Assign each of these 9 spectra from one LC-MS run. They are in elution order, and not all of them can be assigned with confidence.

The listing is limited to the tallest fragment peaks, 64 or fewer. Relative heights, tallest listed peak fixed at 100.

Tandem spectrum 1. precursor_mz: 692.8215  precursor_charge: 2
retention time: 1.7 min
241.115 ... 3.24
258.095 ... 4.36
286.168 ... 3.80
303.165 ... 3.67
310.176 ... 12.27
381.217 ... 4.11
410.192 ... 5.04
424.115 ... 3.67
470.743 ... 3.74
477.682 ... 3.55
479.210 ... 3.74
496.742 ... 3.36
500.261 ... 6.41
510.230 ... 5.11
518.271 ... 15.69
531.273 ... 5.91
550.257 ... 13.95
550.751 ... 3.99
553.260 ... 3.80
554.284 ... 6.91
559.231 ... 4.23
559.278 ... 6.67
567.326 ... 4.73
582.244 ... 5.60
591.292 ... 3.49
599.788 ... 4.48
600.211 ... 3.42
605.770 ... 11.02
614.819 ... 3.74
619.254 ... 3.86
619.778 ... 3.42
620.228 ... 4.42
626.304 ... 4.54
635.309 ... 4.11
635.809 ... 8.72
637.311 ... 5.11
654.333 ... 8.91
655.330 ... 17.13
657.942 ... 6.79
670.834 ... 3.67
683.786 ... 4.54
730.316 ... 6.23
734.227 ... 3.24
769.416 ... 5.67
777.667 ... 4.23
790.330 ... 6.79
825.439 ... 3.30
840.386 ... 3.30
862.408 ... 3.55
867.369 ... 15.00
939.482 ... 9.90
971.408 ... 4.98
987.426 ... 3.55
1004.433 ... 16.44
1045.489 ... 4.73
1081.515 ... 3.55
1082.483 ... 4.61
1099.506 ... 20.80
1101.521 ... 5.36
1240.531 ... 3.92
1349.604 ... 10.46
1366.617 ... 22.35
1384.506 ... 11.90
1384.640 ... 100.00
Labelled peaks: y2 = 310.18, y3 = 381.22, y4 = 518.27, y5 = 655.33, y7 = 825.44, y8 = 939.48, y9 = 1099.51, y9^2 = 550.26, y10^2 = 599.79, y11^2 = 635.31, b7 = 730.32, b8 = 867.37, b9 = 1004.43, b11^2 = 619.78, y4-H2O = 500.26, y9-NH3 = 1082.48, b6-NH3 = 600.21, precursor = 1384.64
Match: DAVC[+57.0215]NGLHHAYK - 99%

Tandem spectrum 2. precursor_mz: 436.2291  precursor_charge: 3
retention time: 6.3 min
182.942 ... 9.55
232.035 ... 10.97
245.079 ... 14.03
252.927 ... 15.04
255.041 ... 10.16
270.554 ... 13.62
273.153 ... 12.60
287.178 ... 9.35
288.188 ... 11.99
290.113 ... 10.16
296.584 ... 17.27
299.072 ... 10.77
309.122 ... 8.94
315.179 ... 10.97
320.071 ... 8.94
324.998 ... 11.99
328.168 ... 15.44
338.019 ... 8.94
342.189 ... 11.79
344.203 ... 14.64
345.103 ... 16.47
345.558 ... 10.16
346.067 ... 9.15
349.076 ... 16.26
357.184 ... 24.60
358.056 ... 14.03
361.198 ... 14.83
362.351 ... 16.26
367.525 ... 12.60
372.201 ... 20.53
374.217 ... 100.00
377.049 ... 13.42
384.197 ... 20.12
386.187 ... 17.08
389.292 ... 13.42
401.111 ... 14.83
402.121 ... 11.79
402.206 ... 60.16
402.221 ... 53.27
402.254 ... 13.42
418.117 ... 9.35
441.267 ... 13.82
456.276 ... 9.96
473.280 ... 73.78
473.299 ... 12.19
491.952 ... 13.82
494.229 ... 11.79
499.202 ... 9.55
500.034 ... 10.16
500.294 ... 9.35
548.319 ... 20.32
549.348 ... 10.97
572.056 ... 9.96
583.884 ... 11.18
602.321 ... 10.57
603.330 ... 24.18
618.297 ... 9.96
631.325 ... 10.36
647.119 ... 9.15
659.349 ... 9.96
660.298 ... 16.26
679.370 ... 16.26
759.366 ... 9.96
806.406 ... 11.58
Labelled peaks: y4 = 548.32, y6 = 806.41, b3 = 315.18, b4 = 402.21, b7 = 759.37, y5-H2O = 659.35, b4-H2O = 384.20, a3 = 287.18
Match: RASSVEEC[+57.0215]IKK - 90%

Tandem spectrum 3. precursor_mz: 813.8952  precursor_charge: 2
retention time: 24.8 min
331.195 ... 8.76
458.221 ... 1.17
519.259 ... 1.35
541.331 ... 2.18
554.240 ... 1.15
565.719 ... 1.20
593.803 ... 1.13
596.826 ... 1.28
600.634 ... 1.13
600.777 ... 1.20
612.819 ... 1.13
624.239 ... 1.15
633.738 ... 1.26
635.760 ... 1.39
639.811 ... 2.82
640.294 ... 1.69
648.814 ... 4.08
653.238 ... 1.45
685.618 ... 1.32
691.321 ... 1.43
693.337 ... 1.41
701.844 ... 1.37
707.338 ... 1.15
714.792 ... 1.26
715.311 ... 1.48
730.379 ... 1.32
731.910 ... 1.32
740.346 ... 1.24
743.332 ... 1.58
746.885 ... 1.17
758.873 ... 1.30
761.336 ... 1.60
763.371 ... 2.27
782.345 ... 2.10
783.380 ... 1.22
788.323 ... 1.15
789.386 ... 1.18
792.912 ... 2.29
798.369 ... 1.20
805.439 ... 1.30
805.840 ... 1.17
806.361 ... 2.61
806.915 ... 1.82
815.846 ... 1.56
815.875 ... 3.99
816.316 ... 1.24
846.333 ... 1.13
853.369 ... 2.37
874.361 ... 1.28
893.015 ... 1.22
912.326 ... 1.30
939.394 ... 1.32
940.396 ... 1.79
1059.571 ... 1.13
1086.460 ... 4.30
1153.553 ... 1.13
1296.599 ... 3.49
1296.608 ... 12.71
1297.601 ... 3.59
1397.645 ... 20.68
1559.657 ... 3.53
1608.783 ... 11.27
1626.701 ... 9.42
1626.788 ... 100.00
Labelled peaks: y6 = 715.31, y8 = 939.39, y9 = 1086.46, y11 = 1296.61, y11^2 = 648.81, y12 = 1397.65, y13^2 = 763.37, b3 = 331.20, b5 = 541.33, b9 = 1059.57, y11-NH3^2 = 640.29, precursor = 1626.79, y11 13C = 1297.60
Match: TKTPIFSHFSSSC[+57.0215]K - 99%

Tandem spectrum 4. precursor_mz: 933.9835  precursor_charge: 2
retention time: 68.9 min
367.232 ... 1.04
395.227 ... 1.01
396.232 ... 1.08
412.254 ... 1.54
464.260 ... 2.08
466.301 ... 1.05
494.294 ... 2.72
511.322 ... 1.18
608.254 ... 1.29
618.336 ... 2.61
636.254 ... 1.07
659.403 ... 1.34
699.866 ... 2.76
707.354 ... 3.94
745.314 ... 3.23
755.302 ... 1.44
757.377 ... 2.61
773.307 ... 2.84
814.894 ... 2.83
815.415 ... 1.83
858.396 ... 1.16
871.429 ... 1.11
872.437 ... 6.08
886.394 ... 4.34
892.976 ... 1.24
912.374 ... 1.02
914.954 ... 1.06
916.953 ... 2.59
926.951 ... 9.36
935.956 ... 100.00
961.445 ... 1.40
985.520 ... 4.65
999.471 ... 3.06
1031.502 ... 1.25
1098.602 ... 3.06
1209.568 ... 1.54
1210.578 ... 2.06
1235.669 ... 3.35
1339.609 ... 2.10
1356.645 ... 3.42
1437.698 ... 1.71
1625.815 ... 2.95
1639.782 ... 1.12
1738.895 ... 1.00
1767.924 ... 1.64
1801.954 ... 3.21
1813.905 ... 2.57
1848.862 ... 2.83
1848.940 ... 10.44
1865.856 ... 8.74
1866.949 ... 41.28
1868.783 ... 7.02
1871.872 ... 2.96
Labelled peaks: y7 = 707.35, y11 = 1209.57, y12 = 1356.65, y15 = 1625.82, y16 = 1738.90, b4 = 412.25, b5 = 511.32, y12-NH3 = 1339.61, y13-H2O = 1437.70, b4-NH3 = 395.23, b5-NH3 = 494.29, precursor = 1866.95, y11 13C = 1210.58
Match: QLGIVFNQM[+15.9949]ISDSAVTK - 45%; else QLGLVFNQM[+15.9949]ISDSAVTK - 45%

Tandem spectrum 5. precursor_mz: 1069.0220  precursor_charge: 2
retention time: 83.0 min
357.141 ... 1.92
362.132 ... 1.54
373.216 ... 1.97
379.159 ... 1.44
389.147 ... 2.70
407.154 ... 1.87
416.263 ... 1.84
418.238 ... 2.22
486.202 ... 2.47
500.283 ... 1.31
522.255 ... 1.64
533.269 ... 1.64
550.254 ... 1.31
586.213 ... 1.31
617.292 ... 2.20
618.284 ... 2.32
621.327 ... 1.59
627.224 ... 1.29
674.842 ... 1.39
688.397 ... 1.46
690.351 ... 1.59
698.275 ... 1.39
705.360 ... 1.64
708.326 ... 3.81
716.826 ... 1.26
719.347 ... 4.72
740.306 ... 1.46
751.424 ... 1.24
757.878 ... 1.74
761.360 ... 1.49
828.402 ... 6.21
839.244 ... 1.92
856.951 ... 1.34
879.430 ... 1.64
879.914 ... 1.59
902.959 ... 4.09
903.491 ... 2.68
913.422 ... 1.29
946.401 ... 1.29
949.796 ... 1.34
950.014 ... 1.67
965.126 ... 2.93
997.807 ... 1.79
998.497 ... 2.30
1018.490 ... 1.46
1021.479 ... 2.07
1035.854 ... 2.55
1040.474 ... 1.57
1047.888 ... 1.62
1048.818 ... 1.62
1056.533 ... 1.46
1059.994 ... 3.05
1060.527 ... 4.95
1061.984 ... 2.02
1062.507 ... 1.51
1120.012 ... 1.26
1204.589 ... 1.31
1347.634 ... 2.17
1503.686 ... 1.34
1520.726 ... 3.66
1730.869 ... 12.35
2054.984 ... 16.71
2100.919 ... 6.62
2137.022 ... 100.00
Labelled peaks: y4 = 418.24, y14 = 1520.73, y16 = 1730.87, b4 = 407.15, b6 = 617.29, b4-H2O = 389.15, a4 = 379.16, precursor = 2137.02
Match: GDSFPLTGEETTLEELGSVR - 60%

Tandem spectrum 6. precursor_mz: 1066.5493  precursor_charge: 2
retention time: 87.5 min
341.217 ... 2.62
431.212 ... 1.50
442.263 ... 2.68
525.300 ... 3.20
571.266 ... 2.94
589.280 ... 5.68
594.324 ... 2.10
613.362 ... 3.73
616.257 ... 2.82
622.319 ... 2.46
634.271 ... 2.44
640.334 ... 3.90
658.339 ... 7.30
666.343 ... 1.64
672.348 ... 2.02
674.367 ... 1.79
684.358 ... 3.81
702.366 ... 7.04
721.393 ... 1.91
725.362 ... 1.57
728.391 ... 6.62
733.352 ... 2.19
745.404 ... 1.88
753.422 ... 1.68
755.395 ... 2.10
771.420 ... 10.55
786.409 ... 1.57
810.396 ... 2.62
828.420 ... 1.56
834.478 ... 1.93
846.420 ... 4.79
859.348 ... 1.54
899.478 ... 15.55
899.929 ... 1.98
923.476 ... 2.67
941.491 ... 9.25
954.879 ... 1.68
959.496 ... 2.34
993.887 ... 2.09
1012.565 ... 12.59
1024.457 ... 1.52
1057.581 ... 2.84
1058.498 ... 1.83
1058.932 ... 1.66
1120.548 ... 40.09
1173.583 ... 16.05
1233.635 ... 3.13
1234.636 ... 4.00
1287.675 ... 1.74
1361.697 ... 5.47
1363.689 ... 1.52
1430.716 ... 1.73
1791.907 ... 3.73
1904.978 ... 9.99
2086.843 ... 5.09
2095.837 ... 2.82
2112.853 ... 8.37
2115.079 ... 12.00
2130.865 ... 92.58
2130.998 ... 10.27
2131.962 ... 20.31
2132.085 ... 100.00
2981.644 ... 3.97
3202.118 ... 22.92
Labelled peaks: y7 = 745.40, y10 = 1120.55, y11 = 1233.64, y12 = 1361.70, y16 = 1791.91, y17 = 1904.98, b3 = 341.22, b4 = 442.26, b6 = 658.34, b7 = 771.42, b8 = 899.48, b9 = 1012.57, y12-H2O^2 = 672.35, b5-H2O = 525.30, b6-H2O = 640.33, internal LTTD = 431.21, y11 13C = 1234.64
Match: NILTTDLQIPDYDLEAGIK - 90%

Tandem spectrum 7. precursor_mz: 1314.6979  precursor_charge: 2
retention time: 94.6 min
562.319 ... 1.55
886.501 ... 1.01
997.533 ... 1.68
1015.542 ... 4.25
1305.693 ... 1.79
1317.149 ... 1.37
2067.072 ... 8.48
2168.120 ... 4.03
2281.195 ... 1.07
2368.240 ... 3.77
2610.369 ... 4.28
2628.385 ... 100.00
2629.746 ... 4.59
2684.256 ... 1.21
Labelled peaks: y19 = 2067.07, y20 = 2168.12, y21 = 2281.20, y22 = 2368.24, b5 = 562.32, b8 = 886.50, b9 = 1015.54, b9-H2O = 997.53, precursor-H2O^2 = 1305.69, precursor = 2628.39
Match: IFSLTPNLEPLSQSGITVEIMNPK - 90%

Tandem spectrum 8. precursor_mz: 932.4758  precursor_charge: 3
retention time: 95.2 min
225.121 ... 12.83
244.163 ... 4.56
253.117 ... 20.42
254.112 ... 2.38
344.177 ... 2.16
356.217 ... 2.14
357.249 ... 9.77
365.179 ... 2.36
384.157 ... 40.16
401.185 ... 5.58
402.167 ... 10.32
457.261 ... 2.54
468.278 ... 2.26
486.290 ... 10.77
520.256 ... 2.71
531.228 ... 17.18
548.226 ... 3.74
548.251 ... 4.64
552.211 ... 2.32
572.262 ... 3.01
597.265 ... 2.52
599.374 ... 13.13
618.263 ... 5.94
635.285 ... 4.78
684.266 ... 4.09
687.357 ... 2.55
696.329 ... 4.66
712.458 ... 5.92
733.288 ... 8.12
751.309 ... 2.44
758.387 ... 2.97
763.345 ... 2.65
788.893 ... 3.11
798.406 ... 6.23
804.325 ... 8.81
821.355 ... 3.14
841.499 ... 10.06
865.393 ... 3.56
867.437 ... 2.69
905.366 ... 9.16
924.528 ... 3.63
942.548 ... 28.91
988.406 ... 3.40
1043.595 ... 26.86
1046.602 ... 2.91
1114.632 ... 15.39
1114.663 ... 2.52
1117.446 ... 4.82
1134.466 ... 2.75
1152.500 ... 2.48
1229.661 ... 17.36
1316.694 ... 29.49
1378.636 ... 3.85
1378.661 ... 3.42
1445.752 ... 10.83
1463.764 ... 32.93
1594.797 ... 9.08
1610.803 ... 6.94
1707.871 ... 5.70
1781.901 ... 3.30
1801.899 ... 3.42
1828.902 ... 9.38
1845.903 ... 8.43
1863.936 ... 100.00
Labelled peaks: b7 = 687.36, b8 = 758.39, b14 = 1445.75, b15^2 = 788.89
Match: VC[+57.0215]VGISAAMLSRLSMSVRPC[+57.0215]VSVC[+57.0215]R - 45%

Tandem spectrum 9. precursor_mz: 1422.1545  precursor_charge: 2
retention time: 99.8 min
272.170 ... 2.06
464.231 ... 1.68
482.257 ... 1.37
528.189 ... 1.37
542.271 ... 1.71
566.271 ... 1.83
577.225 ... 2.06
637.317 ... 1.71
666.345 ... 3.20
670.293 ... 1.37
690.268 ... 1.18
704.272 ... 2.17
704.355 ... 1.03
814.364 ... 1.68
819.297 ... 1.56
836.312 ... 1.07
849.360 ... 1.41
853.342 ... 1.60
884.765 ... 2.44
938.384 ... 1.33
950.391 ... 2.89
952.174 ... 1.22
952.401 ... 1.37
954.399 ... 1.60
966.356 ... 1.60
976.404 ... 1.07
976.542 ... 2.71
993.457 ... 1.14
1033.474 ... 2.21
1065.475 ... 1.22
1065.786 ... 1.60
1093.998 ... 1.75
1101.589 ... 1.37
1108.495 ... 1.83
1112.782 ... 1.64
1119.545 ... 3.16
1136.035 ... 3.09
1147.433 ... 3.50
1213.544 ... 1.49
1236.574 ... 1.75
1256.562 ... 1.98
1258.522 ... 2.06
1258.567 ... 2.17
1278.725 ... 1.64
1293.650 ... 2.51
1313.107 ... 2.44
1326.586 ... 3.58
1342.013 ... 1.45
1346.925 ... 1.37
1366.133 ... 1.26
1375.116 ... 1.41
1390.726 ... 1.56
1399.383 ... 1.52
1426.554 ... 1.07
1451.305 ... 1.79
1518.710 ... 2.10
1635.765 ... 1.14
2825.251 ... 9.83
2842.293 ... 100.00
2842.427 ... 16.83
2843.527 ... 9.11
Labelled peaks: y2 = 272.17, y4 = 566.27, y9 = 1119.55, b6 = 690.27, b7 = 853.34, b8 = 952.40, b9 = 1065.48, b11 = 1326.59, b7-NH3 = 836.31
Match: NPDTDFYVLFNPWDPEDLVYMPR - 90%

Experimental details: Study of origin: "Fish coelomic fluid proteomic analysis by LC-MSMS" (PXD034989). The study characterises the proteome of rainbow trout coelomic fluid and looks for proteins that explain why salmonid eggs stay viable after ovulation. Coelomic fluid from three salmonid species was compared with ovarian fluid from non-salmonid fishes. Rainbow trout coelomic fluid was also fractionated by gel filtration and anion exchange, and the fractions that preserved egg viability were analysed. Digest: trypsin. Spectra were acquired on timsTOF Pro.